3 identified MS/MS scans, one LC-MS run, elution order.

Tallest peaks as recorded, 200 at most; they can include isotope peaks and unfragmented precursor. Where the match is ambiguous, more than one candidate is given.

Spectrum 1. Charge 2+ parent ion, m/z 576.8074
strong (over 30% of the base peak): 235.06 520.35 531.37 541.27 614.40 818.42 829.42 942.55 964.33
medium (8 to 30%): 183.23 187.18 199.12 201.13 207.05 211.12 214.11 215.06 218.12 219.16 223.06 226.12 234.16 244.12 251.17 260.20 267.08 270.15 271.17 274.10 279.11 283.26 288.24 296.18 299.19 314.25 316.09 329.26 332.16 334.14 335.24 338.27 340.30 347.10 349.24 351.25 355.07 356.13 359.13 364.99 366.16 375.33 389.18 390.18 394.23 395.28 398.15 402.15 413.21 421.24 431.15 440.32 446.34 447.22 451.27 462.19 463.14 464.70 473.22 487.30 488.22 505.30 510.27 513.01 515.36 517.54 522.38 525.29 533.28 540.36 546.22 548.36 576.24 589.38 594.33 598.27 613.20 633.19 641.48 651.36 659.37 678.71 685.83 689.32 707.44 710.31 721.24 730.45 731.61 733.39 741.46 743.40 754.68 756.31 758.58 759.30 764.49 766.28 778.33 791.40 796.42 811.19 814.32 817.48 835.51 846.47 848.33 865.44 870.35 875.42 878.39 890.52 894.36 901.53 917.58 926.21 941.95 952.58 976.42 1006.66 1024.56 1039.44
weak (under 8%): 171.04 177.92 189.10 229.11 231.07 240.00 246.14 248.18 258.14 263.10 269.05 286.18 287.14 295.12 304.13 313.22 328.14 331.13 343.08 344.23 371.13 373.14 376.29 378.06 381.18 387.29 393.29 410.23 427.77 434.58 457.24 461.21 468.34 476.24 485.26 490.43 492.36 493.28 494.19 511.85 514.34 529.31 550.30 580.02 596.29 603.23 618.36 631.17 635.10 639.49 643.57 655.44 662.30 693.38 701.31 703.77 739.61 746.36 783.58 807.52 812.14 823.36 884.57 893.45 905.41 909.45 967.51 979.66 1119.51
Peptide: STVTGNAFLSR - 90%
Molecular formula: C49H81N15O17; Monoisotopic mass: 1151.5935 Da
Interpreted peaks: b2-18 171.04, b2 189.10, a3 260.20, b3-18 270.15, b3 288.24, b4-18 371.13, y3 375.33, b4 389.18, b5 446.34, y4 522.38, b7 631.17, y6 707.44, y7-18 746.36, y7 764.49, b8 778.33, y8 865.44, y9 964.33

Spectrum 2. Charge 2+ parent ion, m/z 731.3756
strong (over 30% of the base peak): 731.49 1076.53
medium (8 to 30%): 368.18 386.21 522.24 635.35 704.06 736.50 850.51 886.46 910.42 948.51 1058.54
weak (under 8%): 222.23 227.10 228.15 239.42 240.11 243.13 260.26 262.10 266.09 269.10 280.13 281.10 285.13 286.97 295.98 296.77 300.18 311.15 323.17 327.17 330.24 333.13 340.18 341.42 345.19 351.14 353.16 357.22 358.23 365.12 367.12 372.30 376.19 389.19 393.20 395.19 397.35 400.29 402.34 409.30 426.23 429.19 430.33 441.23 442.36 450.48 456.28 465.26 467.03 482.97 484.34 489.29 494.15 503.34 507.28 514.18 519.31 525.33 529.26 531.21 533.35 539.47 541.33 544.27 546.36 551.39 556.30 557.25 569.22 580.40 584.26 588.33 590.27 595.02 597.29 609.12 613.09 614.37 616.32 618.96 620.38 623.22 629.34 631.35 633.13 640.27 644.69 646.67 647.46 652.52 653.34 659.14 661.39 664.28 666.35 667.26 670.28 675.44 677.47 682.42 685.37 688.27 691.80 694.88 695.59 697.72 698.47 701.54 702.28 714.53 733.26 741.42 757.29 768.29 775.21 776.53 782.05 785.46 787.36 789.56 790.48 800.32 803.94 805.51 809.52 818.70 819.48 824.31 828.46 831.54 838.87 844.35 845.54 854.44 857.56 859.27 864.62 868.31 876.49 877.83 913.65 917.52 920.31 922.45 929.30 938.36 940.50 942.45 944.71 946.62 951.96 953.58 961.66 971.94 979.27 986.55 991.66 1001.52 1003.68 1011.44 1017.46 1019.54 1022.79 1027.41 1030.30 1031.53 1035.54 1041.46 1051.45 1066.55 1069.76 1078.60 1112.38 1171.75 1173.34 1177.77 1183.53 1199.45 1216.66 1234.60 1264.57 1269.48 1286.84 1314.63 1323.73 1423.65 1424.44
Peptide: GVAGTPENTLEAFR - 99%
Molecular formula: C63H100N18O22; Monoisotopic mass: 1460.7260 Da
Interpreted peaks: b3 228.15, b4 285.13, a5 358.23, b5-18 368.18, b5 386.21, y3 393.20, b6-18 465.26, y4 522.24, y5 635.35, y6 736.50, y7 850.51, b10-18 922.45, b10 940.50, y9-18 1058.54, y9 1076.53, y11 1234.60

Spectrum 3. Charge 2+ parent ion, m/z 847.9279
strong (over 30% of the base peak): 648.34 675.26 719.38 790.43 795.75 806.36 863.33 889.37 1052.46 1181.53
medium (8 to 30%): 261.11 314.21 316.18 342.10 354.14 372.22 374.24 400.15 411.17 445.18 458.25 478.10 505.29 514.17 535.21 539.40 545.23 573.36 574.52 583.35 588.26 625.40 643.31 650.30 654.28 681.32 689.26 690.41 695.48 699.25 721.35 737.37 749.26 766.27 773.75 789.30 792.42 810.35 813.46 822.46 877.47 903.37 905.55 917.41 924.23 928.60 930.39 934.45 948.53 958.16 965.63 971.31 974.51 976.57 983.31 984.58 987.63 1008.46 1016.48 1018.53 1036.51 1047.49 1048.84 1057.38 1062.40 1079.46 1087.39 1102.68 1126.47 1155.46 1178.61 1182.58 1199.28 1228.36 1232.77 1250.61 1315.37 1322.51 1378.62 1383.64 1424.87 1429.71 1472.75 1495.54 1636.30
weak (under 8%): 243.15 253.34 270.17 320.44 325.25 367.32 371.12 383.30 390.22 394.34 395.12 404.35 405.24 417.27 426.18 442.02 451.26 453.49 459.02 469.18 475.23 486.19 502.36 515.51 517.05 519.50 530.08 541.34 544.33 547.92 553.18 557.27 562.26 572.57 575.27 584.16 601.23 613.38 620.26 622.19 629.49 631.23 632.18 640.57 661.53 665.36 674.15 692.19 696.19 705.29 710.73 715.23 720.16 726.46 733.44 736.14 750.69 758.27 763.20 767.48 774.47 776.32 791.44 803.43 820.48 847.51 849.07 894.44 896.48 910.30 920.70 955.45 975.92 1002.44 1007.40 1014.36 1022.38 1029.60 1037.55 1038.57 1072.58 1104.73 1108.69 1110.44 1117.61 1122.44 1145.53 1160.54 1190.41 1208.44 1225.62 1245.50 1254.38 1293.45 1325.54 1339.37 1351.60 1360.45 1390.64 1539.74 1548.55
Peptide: ISAEIEYVAAC(cam)NGGLK - 99%
Molecular formula: C73H119N19O25S; Monoisotopic mass: 1693.8345 Da
Interpreted peaks: y2-17 243.15, y4 374.24, b4-18 383.30, y9^2 445.18, a5 486.19, b5 514.17, b6-18 625.40, y6-17 631.23, b6 643.31, y6 648.34, y7 719.38, y8 790.43, b7 806.36, y9 889.37, b8 905.55, b9 976.57, b10 1047.49, y10 1052.46, y11 1181.53, y11 M+1 1182.58, b13 1378.62

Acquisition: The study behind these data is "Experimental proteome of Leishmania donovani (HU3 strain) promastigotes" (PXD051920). The material is from Leishmania donovani. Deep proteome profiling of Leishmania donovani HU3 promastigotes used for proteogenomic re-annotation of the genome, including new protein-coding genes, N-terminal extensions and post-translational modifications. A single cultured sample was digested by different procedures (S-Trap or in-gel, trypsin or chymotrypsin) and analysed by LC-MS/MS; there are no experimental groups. The sample: strain: HU3; material: promastigote cells; time: mid-logarithmic growth phase; medium: RPMI with 10% fetal bovine serum and hemin. Proteolytic enzyme: trypsin. Tandem mass spectra were obtained on LTQ Orbitrap Velos. MS2 resolution: low (0.5 m/z tolerance).